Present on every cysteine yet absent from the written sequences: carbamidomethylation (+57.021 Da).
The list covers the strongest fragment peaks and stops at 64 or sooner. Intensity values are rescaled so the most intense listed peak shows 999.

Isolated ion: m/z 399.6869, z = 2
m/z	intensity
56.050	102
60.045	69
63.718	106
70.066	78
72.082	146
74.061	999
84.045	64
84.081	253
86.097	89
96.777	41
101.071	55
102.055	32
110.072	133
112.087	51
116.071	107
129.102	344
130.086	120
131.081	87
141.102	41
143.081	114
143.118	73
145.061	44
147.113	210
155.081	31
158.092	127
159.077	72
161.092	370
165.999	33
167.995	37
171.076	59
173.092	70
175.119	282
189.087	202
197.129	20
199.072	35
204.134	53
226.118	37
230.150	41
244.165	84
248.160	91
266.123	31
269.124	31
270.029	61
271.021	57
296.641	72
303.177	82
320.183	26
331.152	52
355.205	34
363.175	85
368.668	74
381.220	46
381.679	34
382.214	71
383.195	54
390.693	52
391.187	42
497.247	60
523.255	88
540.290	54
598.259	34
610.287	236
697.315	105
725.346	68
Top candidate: TSSGSMTK
Estimated confidence: firm
Modified residues: none
Chemical formula: C30H55N9O14S
Calculated mass: 797.3589 Da
Precursor mass error: +0.4 ppm
Share of listed intensity explained: 50%
Bond coverage: 5 of 7
Measured neutral mass: 797.359 Da
Peaks accounted for:
mz,ion
147.113,y1
248.160,y2
523.255,y5
610.287,y6
697.315,y7
189.087,b2
129.102,y1-H2O
130.086,y1-NH3
230.150,y2-H2O
296.641,y6-H2O++
171.076,b2-H2O
74.061,a1
161.092,a2
60.045,imm S
84.081,imm K-NH3

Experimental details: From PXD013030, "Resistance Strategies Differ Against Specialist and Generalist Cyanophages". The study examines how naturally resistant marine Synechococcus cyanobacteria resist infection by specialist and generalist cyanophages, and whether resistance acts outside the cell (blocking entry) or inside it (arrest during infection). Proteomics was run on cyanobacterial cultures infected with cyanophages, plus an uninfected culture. Sample details: organism: Synechococcus; treatment: cyanophage infection. The proteins underwent trypsin digestion. The mass spectrometer used was Q Exactive, with HCD as the fragmentation method.